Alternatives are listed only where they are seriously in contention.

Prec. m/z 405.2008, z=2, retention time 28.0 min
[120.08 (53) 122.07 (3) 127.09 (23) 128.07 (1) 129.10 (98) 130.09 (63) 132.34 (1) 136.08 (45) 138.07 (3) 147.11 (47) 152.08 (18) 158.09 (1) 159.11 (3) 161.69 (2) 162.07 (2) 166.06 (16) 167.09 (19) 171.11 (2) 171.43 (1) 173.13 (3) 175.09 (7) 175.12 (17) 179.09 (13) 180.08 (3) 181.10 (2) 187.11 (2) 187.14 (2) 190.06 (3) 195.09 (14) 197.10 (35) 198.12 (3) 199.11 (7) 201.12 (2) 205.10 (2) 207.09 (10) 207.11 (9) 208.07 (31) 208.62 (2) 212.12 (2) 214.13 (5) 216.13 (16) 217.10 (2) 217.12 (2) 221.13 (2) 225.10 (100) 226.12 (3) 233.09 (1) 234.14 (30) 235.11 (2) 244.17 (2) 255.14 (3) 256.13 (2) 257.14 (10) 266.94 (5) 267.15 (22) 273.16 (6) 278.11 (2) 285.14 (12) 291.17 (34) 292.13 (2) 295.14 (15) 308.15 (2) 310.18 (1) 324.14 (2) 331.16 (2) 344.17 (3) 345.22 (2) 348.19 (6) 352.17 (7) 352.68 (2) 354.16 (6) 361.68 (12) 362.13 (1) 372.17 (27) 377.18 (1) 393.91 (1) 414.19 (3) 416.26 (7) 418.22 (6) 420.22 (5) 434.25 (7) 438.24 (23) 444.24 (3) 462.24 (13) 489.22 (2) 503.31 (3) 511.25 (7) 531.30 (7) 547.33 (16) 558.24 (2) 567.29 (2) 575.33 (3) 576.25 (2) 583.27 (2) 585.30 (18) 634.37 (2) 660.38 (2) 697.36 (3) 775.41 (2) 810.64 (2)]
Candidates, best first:
#1 SHFFGSK, probability 0.99
Monoisotopic mass: 808.3868 Da
Precursor error: +0.3 ppm
Matched intensity: 63%
Bond coverage: 6 of 6
Order not fixed by the main ion series: none
Fragment annotation: [(225.10, "b2"), (129.10, "y1-H2O"), (130.09, "y1-NH3"), (120.08, "F immonium"), (147.11, "y1"), (197.10, "a2"), (291.17, "y3"), (234.14, "y2"), (372.17, "b3"), (438.24, "y4"), (267.15, "FF-CO internal"), (585.30, "y5"), (216.13, "y2-H2O"), (295.14, "FF internal"), (361.68, "y6++"), (285.14, "HF internal"), (257.14, "HF-CO internal"), (207.09, "b2-H2O"), (352.17, "FFG internal"), (273.16, "y3-H2O"), (354.16, "b3-H2O"), (420.22, "y4-H2O"), (344.17, "a3"), (567.29, "y5-H2O"), (352.68, "y6-H2O++"), (576.25, "b5"), (558.24, "b5-H2O"), (217.12, "y2-NH3"), (205.10, "FG internal"), (292.13, "FGS internal"), (489.22, "HFFG internal")]

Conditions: Digestion: trypsin. Spectra from Q Exactive.